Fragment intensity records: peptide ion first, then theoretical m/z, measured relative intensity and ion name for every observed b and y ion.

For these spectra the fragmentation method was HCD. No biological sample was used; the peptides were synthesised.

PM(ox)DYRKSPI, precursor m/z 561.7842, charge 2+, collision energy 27
229.15 : 100 "y2"
245.10 : 21 "b2"
316.19 : 16 "y3"
360.12 : 13 "b3"
447.71 : 18 "b7(2+)"
496.24 : 15 "b8(2+)"
513.26 : 28 "y8(2+)"
763.45 : 20 "y6"
807.38 : 21 "b6"
878.47 : 46 "y7"
894.41 : 59 "b7"
1025.51 : 19 "y8"

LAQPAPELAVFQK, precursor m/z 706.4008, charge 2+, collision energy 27
147.11 : 6 "y1"
185.13 : 13 "b2"
313.19 : 24 "b3"
422.24 : 6 "y3"
466.27 : 20 "y8(2+)"
481.28 : 4 "b5"
501.78 : 2 "y9(2+)"
521.31 : 2 "y4"
550.31 : 18 "y10(2+)"
592.35 : 5 "y5"
614.34 : 3 "y11(2+)"
705.43 : 4 "y6"
931.52 : 30 "y8"
1002.56 : 5 "y9"
1099.61 : 100 "y10"

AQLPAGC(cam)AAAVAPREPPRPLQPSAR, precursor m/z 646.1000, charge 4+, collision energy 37
175.12 : 9 "y1"
200.10 : 82 "b2"
246.16 : 1 "y2"
313.19 : 8 "b3"
430.24 : 2 "y4"
462.77 : 1 "y8(2+)"
500.95 : 1 "y13(3+)"
511.30 : 1 "y9(2+)"
524.63 : 1 "y14(3+)"
559.83 : 58 "y10(2+)"
581.33 : 1 "y16(3+)"
605.01 : 5 "y17(3+)"
624.35 : 1 "y11(2+)"
628.69 : 7 "y18(3+)"
682.03 : 5 "y19(3+)"
698.33 : 1 "b7"
701.04 : 30 "y20(3+)"
724.72 : 30 "y21(3+)"
750.92 : 1 "y13(2+)"
757.07 : 100 "y22(3+)"
768.44 : 9 "y7"
786.44 : 2 "y14(2+)"
794.77 : 12 "y23(3+)"
835.98 : 2 "y15(2+)"
871.49 : 2 "y16(2+)"
907.01 : 2 "y17(2+)"
942.53 : 2 "y18(2+)"
1022.55 : 2 "y19(2+)"
1051.06 : 3 "y20(2+)"
1086.58 : 2 "y21(2+)"
1118.64 : 1 "y10"